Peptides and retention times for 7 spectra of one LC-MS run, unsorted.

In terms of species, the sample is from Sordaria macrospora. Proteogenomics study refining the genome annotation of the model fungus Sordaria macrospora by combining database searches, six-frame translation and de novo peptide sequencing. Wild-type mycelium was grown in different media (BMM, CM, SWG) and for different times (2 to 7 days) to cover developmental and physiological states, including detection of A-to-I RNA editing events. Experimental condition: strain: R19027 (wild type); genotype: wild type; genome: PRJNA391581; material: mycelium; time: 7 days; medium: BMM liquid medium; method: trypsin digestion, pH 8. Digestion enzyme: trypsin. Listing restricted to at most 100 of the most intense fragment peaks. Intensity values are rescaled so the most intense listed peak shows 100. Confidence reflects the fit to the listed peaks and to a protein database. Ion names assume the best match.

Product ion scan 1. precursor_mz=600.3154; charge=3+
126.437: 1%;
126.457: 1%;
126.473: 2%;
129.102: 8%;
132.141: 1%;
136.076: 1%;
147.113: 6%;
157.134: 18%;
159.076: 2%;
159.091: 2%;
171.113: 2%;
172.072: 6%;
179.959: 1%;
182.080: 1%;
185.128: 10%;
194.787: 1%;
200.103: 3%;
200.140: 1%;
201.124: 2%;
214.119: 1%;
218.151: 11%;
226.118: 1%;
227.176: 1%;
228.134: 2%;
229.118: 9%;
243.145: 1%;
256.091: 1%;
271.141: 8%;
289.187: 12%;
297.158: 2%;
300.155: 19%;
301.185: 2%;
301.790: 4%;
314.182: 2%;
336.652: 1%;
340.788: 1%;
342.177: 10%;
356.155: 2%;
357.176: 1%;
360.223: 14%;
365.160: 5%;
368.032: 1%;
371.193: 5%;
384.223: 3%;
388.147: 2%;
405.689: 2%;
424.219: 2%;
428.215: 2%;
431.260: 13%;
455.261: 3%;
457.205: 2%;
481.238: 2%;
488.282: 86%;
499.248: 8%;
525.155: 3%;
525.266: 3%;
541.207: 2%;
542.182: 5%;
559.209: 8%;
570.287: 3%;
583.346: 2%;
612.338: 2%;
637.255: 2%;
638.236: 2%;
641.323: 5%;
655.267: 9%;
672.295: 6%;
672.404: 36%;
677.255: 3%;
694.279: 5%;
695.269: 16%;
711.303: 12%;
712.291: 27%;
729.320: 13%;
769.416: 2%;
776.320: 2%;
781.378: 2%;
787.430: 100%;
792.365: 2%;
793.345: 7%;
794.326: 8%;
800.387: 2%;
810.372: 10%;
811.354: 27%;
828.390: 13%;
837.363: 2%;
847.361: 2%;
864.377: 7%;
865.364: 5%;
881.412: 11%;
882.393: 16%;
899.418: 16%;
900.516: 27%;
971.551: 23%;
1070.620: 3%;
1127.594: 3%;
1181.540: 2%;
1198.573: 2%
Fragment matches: 787.430 is y9; 488.282 is y6; 672.404 is y8; 900.516 is y10; 712.291 is b8-NH3; 811.354 is b9-NH3; 971.551 is y11; 300.155 is internal AID; 157.134 is internal AI-CO; 899.418 is b10; 882.393 is b10-NH3; 360.223 is y4; 729.320 is b8; 431.260 is y5; 828.390 is b9; 289.187 is y3; 711.303 is b8-H2O; 218.151 is y2; 881.412 is b10-H2O; 342.177 is internal GNLG; 185.128 is internal AI; 810.372 is b9-H2O; 655.267 is b7-NH3; 229.118 is internal ID; 271.141 is internal GAAA; 129.102 is y1-H2O; 559.209 is b6; 172.072 is b2; 147.113 is y1; 672.295 is b7; 371.193 is internal AIDA; 542.182 is b6-NH3; 1070.620 is y12; 384.223 is internal NLGV; 200.103 is internal GAA; 1198.573 is b13; 541.207 is b6-H2O; 1181.540 is b13-NH3; 159.076 is internal GT; 301.185 is y7++; 388.147 is b4; 201.124 is y2-NH3; 769.416 is y9-H2O; 800.387 is a9; 171.113 is internal LG; 228.134 is internal NL; 214.119 is internal AAA; 357.176 is internal DAIG; 256.091 is b3-NH3; 200.140 is y2-H2O
Call: NGTDGNLGVAIDAIGAAAAK [almost certain, 99%]
RT: 68.2 min

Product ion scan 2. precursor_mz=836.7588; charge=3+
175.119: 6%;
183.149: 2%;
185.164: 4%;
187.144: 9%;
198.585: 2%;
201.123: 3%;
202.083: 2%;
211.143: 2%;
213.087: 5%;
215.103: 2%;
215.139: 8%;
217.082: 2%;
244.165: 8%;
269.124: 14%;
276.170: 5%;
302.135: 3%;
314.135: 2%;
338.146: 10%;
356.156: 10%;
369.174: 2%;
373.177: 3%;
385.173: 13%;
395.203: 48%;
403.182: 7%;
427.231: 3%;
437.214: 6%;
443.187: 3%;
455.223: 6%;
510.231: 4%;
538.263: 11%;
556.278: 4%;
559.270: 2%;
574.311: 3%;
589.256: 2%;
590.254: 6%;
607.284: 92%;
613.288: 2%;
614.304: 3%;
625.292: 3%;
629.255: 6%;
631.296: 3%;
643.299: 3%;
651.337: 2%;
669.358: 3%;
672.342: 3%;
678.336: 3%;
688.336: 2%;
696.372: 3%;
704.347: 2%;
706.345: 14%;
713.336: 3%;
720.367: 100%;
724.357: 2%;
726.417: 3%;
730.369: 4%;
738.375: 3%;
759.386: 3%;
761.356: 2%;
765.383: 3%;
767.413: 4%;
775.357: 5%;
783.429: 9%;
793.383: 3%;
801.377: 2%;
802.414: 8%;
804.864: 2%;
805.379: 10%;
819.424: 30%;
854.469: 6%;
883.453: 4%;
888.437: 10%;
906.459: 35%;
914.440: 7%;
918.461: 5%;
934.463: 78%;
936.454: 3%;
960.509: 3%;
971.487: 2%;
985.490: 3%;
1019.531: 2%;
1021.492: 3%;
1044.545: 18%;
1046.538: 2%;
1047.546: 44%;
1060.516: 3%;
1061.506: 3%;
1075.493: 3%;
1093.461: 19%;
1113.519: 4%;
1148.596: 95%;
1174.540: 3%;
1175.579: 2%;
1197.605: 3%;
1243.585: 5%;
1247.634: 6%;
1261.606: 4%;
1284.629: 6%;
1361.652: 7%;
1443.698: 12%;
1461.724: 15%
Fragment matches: 720.367 is y6; 1148.596 is y10; 934.463 is y8; 395.203 is y3; 1047.546 is y9; 906.459 is b8; 819.424 is b7; 1461.724 is b14; 269.124 is internal PGN; 706.345 is b6; 1443.698 is b14-H2O; 356.156 is internal SPGN; 888.437 is b8-H2O; 187.144 is internal TL-CO; 215.139 is internal TL; 455.223 is internal PGNSV; 175.119 is y1; 276.170 is b2; 213.087 is internal PD; 1243.585 is b12-H2O; 510.231 is y4; 1261.606 is b12; 302.135 is internal SDV; 201.123 is internal LS; 985.490 is b9-H2O; 217.082 is internal ES; 589.256 is b5-H2O; 211.143 is internal LP; 688.336 is b6-H2O; 202.083 is internal NS; 183.149 is internal LP-CO; 215.103 is internal DV
Call: FKESDVLSPGNSVTLVDLPDYGR [almost certain, 99%]
RT: 73.3 min

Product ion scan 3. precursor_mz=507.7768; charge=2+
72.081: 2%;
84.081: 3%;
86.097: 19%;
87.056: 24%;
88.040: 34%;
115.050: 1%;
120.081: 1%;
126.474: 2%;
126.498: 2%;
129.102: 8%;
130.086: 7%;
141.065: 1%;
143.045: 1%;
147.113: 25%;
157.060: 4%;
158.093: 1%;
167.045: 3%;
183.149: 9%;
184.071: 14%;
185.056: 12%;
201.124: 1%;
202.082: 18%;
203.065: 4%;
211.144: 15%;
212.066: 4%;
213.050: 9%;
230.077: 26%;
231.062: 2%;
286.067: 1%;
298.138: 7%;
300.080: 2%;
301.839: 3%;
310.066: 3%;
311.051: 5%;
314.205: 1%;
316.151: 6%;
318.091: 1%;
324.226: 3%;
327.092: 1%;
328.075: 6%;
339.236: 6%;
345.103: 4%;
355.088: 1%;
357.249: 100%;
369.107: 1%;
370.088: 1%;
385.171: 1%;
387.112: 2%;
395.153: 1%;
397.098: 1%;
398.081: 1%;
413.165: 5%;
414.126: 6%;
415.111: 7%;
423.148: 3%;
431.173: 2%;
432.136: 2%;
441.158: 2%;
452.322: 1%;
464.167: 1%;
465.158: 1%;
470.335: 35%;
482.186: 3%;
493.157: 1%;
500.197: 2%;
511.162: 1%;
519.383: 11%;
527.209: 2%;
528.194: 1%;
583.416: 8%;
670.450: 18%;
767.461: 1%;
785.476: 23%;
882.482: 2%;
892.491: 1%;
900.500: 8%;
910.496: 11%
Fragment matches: 357.249 is y3; 470.335 is y4; 88.040 is imm. D; 230.077 is b2; 147.113 is y1; 87.056 is a1; 785.476 is y7; 86.097 is imm. L/I; 670.450 is y6; 202.082 is a2; 211.144 is internal LP; 185.056 is internal DS-H2O; 183.149 is internal LP-CO; 213.050 is b2-NH3; 129.102 is y1-H2O; 583.416 is y5; 900.500 is y8; 130.086 is y1-NH3; 298.138 is internal DSI-H2O; 415.111 is b4-NH3; 414.126 is b4-H2O; 339.236 is y3-H2O; 328.075 is b3-NH3; 316.151 is internal DSI; 345.103 is b3; 212.066 is b2-H2O; 203.065 is internal DS; 84.081 is imm. K-NH3; 324.226 is internal ILP; 432.136 is b4; 231.062 is internal DD; 527.209 is b5-H2O; 300.080 is internal DDS-H2O; 327.092 is b3-H2O; 767.461 is y7-H2O; 318.091 is internal DDS; 201.124 is internal SI; 452.322 is y4-H2O; 528.194 is b5-NH3; 314.205 is internal SIL
Call: NDDSILPLK [almost certain, 99%]
RT: 46.4 min

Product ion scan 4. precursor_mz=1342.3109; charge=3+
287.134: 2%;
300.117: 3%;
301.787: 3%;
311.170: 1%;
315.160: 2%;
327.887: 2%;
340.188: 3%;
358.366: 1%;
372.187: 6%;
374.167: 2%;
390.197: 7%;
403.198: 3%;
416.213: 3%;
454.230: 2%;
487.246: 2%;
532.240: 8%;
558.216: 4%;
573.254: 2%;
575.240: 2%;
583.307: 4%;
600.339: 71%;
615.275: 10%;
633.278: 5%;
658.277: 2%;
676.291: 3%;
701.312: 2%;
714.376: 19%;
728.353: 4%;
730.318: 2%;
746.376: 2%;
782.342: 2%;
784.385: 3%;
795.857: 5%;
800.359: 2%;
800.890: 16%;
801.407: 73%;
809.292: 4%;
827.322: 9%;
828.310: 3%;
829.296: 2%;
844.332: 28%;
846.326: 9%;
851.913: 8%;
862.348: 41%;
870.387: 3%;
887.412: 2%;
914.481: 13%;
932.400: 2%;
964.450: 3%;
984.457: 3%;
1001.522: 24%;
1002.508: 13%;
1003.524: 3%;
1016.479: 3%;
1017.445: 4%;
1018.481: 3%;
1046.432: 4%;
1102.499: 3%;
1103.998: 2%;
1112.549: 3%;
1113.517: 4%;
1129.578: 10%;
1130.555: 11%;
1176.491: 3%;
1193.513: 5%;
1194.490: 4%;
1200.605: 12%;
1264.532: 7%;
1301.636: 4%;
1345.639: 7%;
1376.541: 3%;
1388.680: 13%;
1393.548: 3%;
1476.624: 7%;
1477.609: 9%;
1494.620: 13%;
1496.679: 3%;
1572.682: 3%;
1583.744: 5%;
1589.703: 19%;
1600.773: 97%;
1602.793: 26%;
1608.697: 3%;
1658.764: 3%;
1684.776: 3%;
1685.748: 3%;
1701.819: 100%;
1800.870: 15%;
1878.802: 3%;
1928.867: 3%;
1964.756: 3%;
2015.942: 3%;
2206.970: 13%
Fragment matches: 1701.819 is y16; 1600.773 is y15; 801.407 is y7; 600.339 is y5; 862.348 is b9; 844.332 is b9-H2O; 1001.522 is y9; 714.376 is y6; 1589.703 is b16-H2O; 800.890 is y15++; 1800.870 is y17; 914.481 is y8; 1388.680 is y13; 2206.970 is b22-H2O; 1494.620 is b15; 1200.605 is y11; 1129.578 is y10; 1477.609 is b15-NH3; 532.240 is internal PSFAE; 1476.624 is b15-H2O; 390.197 is y3; 1264.532 is b13; 372.187 is y3-H2O; 1583.744 is y15-NH3; 1193.513 is b12; 583.307 is y5-NH3; 558.216 is b6-NH3; 1046.432 is b11; 676.291 is b7; 784.385 is y7-NH3; 1878.802 is b19-H2O; 1112.549 is y10-NH3; 1376.541 is b14-NH3; 1176.491 is b12-NH3; 416.213 is internal NTVT; 340.188 is internal PLE; 1684.776 is y16-NH3; 403.198 is internal PSFA; 300.117 is internal PDS; 658.277 is b7-H2O; 374.167 is b4; 575.240 is b6; 287.134 is b3; 454.230 is internal NPLE
Call: TQGSSNTGEPSFAETIMSALNTVTPDSTAQSISNPLENK [highly likely, 90%]
RT: 106.0 min

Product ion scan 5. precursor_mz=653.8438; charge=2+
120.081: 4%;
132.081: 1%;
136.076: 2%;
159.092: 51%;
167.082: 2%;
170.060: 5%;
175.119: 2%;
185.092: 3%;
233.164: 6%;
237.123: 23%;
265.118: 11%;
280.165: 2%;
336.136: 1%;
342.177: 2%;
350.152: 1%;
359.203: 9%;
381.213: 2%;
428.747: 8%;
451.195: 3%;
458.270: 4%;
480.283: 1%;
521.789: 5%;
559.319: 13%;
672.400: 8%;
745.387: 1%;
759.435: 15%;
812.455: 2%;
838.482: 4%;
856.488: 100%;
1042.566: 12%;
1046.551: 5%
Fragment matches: 856.488 is y8; 159.092 is imm. W; 237.123 is a2; 759.435 is y7; 559.319 is y5; 1042.566 is y9; 265.118 is b2; 359.203 is y3; 672.400 is y6; 428.747 is y8++; 521.789 is y9++; 838.482 is y8-H2O; 458.270 is y4; 451.195 is b3; 185.092 is internal PS; 342.177 is y3-NH3; 136.076 is imm. Y; 280.165 is y5++; 175.119 is y1; 167.082 is internal PS-H2O; 350.152 is internal YW
Call: TYWPSITVPSR [almost certain, 99%]
RT: 61.0 min

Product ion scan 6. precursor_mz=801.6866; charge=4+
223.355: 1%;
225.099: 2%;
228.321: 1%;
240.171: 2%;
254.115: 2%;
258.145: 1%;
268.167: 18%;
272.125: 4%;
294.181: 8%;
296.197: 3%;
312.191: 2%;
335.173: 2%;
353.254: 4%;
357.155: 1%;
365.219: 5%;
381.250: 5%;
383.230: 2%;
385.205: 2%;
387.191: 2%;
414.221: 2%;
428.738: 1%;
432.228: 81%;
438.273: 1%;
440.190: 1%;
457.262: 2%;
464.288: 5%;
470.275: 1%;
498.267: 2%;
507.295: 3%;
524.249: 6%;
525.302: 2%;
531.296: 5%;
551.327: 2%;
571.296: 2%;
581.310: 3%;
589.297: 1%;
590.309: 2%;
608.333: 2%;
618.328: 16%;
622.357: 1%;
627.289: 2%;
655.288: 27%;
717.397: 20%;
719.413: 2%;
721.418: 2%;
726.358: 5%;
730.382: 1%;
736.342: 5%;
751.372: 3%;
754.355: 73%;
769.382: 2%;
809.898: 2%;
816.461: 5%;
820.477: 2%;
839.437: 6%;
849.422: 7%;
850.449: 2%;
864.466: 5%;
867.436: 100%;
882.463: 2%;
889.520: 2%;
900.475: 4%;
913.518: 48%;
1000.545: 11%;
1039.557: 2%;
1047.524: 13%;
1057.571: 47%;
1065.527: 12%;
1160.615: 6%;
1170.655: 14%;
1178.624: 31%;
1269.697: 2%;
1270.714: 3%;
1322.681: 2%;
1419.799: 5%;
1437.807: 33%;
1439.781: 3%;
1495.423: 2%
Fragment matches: 867.436 is b8; 432.228 is y4; 754.355 is b7; 913.518 is y9; 1057.571 is y11; 1437.807 is y15; 1178.624 is b11; 655.288 is b6; 717.397 is y7; 268.167 is internal PAV; 618.328 is y6; 1170.655 is y12; 1047.524 is b10-H2O; 1065.527 is b10; 1000.545 is y10; 294.181 is internal LPT-H2O; 849.422 is b8-H2O; 1160.615 is b11-H2O; 524.249 is b5; 381.250 is internal LPAV; 816.461 is y8; 736.342 is b7-H2O; 726.358 is a7; 531.296 is y5; 1419.799 is y15-H2O; 296.197 is internal PVV; 1039.557 is y11-H2O; 719.413 is y15++; 312.191 is internal LPT; 498.267 is internal PTLW; 457.262 is y9++; 525.302 is internal PAVLGS; 627.289 is a6; 225.099 is b2; 335.173 is y3; 383.230 is internal TLPA; 438.273 is internal PAVLG; 258.145 is internal LGS
Call: HSLDAMVLPTLWSTTLPAVLGSPVVSVPMGK [almost certain, 99%]
RT: 117.4 min

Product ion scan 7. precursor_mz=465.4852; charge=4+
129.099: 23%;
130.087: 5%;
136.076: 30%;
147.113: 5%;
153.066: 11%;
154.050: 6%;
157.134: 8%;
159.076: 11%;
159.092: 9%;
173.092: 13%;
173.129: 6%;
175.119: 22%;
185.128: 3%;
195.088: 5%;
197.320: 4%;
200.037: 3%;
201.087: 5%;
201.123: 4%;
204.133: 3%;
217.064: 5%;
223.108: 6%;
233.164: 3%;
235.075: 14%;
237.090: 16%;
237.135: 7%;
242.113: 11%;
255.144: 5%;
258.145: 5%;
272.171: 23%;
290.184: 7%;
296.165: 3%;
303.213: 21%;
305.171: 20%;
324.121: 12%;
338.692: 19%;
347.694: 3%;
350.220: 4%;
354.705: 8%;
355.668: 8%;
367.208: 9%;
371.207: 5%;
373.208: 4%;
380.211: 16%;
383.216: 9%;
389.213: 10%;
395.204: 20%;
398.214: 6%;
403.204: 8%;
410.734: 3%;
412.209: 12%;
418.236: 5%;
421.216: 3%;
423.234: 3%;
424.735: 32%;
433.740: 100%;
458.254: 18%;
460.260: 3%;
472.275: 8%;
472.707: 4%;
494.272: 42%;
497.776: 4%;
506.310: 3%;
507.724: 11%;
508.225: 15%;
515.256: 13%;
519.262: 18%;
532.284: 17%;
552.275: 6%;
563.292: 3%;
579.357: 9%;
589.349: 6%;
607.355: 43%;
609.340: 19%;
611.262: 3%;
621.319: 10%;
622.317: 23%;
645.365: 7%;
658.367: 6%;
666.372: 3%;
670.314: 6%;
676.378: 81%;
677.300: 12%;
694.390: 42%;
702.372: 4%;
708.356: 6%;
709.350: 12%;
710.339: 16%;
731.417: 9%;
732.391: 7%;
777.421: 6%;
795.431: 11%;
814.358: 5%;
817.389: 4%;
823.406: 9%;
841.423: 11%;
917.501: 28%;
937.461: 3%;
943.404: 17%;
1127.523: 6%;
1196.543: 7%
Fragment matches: 136.076 is imm. Y; 175.119 is y1; 303.213 is y2; 532.284 is y4; 943.404 is b8; 515.256 is y4-NH3; 677.300 is b6; 507.724 is b9++; 1196.543 is b11-H2O; 732.391 is y6; 645.365 is y5; 1127.523 is b10; 418.236 is y3; 195.088 is b2; 814.358 is b7
Call: HGVGYYHEALSLNDKR [almost certain, 99%]
RT: 22.7 min